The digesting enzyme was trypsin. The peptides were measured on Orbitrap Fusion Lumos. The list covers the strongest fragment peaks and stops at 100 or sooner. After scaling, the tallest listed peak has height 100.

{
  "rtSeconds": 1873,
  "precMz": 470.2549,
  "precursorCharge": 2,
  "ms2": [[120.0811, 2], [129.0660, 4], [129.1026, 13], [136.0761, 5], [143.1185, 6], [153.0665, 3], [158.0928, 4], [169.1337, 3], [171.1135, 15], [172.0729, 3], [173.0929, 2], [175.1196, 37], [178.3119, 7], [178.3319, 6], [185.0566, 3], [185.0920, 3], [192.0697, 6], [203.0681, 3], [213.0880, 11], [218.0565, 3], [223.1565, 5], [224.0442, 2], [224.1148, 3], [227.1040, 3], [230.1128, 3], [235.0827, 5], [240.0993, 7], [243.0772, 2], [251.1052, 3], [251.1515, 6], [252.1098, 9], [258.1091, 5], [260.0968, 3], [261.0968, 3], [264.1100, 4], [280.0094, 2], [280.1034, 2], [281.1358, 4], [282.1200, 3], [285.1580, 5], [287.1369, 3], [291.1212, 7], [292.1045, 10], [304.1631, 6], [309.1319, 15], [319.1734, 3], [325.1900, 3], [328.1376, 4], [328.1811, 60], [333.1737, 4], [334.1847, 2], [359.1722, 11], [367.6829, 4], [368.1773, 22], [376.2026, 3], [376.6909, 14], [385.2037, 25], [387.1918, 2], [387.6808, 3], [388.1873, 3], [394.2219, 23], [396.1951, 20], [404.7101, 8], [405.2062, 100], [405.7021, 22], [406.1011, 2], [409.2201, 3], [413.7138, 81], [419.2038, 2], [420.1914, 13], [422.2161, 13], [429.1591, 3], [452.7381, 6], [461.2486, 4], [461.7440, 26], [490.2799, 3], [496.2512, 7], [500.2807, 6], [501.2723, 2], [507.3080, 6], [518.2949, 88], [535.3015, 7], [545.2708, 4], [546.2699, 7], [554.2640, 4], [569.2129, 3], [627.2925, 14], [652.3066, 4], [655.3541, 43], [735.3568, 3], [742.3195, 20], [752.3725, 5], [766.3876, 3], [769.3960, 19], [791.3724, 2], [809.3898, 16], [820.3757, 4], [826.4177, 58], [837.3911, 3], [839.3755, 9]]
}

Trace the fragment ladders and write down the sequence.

Precursor record: m/z 470.2549 | charge 2+ | neutral mass 938.495 Da.

The y ladder begins at 19.018 (water plus a proton) and is read from the C-terminus:
y1 175.1196: +156.1018 = R
y2 304.1631: +129.0435 = E
y3 405.2062: +101.0431 = T
y4 518.2949: +113.0887 = L/I
y5 655.3541: +137.0592 = H
y6 769.3960: +114.0419 = N
y7 826.4177: +57.0217 = G
Beyond the last y ion, up to the whole peptide (MH+): 113.08 = L/I

We read the b series from the N-terminus, starting from a proton (1.007):
b2 171.1135: +170.1062 = perhaps A + V, or G + L/I (order unknown)
b3 285.1580: +114.0445 = N
b4 422.2161: +137.0581 = H
b5 535.3015: +113.0854 = L/I
Gap between the last b ion and the whole peptide (MH+, less water): 386.19 = an unassigned stretch

Answer: the peptide is IGNHLTER, with calculated mass 938.493 Da. Caveat: nothing in these steps tells L from I.

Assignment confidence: almost certain
Fragment matches: 175.1196 [y1]; 304.1631 [y2]; 405.2062 [y3]; 518.2949 [y4]; 655.3541 [y5]; 328.1811 [y5 2+]; 769.3960 [y6]; 385.2037 [y6 2+]; 826.4177 [y7]; 413.7138 [y7 2+]; 171.1135 [b2]; 285.1580 [b3]; 422.2161 [b4]; 535.3015 [b5]; 158.0928 [y1-NH3]; 287.1369 [y2-NH3]; 388.1873 [y3-NH3]; 500.2807 [y4-H2O]; 501.2723 [y4-NH3]; 319.1734 [y5-H2O 2+]; 752.3725 [y6-NH3]; 376.6909 [y6-NH3 2+]; 809.3898 [y7-NH3]; 404.7101 [y7-H2O 2+]; 143.1185 [a2]; 394.2219 [a4]; 507.3080 [a5]; 461.2486 [parent-H2O 2+]; 461.7440 [parent-NH3 2+]; 172.0729 [int(GN)]; 223.1565 [int(HL-CO)]; 224.1148 [int(NH-CO)]; 251.1515 [int(HL)]; 252.1098 [int(NH)]; 309.1319 [int(GNH)]